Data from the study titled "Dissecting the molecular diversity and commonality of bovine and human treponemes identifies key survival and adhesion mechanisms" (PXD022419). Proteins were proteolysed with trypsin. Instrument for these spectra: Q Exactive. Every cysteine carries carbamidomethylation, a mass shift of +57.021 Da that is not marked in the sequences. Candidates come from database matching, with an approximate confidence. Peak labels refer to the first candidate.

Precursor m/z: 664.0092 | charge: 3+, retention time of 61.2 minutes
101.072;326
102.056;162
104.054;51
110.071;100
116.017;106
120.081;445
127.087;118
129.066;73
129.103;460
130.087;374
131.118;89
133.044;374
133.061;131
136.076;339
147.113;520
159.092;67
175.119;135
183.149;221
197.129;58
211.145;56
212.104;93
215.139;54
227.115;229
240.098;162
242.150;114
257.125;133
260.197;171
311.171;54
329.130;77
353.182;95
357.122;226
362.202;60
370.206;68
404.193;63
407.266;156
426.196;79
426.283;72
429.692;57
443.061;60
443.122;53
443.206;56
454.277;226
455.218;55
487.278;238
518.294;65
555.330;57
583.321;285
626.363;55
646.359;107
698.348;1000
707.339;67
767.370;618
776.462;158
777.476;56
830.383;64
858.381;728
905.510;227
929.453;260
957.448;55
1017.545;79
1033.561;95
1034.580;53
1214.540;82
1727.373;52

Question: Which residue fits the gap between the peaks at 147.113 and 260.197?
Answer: The two peaks differ by 113.084; this matches leucine or isoleucine (L/I), residue mass 113.084.

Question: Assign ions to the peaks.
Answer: 147.113 = y1+ +K | 260.197 = y2+ +I | 407.266 = y3+ +F | 776.462 = y6+ +IQQ | 905.510 = y7+ +E | 1033.561 = y8+ +Q | 454.277 = b4+ | 583.321 = b5+ +E | 698.348 = b6+ +D | 858.381 = b7+ +C | 429.692 = b7++ | 957.448 = b8+ +V | 1214.540 = b10+ +QE | 129.103 = y1-H2O+ | 130.087 = y1-NH3+ | 518.294 = y4-NH3+ | 646.359 = y5-NH3+ | 227.115 = b2-NH3+ | 426.283 = a4+ | 830.383 = a7+ | 929.453 = a8+ | 183.149 = PI-CO internal | 211.145 = PI internal | 242.150 = IQ internal | 257.125 = QQ internal | 370.206 = IQQ internal | 404.193 = QQF internal | 101.072 = imm(Q) | 102.056 = imm(E) | 120.081 = imm(F) | 133.044 = imm(C(cam))

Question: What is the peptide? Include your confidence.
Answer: SRPIEDCVQEIQQFIK (confidence 0.99)

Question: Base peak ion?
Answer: m/z 698.348 is b6+: the first 6 residues (SRPIED), charge 1+.

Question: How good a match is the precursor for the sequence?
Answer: The calculated value is m/z 664.0069, and the resulting error is +3.4 ppm.

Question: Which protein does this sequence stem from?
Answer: MiaB/RimO family radical SAM methylthiotransferase (FUT82_16240, A0AAE6IWA9, Treponema phagedenis), residues 175 to 190; number of other genes with the same peptide: 1.